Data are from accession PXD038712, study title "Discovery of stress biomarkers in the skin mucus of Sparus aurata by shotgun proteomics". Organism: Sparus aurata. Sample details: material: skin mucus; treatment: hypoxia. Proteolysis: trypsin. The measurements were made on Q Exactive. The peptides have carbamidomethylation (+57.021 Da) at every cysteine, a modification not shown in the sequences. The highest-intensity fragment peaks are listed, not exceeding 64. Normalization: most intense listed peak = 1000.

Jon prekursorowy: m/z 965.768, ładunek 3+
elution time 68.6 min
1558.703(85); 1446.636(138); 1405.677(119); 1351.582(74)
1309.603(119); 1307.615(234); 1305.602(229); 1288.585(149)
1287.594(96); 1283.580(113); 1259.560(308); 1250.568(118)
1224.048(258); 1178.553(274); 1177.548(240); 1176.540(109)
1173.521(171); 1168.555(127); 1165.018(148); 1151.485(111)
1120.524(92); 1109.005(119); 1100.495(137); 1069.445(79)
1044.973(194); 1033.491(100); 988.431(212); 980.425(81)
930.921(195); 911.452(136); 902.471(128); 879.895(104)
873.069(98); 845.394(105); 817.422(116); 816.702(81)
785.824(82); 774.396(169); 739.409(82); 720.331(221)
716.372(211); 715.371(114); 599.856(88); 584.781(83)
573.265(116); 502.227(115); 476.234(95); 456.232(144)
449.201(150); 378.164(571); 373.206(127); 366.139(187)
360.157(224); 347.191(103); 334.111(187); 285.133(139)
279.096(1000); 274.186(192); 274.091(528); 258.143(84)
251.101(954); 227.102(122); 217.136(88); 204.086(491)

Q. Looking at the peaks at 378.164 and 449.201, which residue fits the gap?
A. Subtraction gives 71.037, which matches the residue mass of alanine (A) (71.037).

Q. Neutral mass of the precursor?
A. From (m/z − 1.00728) × 3 we get 2894.282 Da.

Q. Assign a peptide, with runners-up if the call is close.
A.
- DYVATEQLDGDNKYDAGEHGLQEAEK (confidence 99%)

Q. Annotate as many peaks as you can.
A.
347.191	y3
476.234	y4
774.396	y7
911.452	y8
456.232	y8^2+
1168.555	y11
584.781	y11^2+
1283.580	y12
1446.636	y13
930.921	y17^2+
988.431	y18^2+
1044.973	y19^2+
1109.005	y20^2+
1173.521	y21^2+
1224.048	y22^2+
1259.560	y23^2+
873.069	y24^3+
279.096	b2
378.164	b3
449.201	b4
258.143	y2-H2O
1100.495	y20-NH3^2+
1165.018	y21-NH3^2+
1250.568	y23-H2O^2+
360.157	b3-H2O
251.101	a2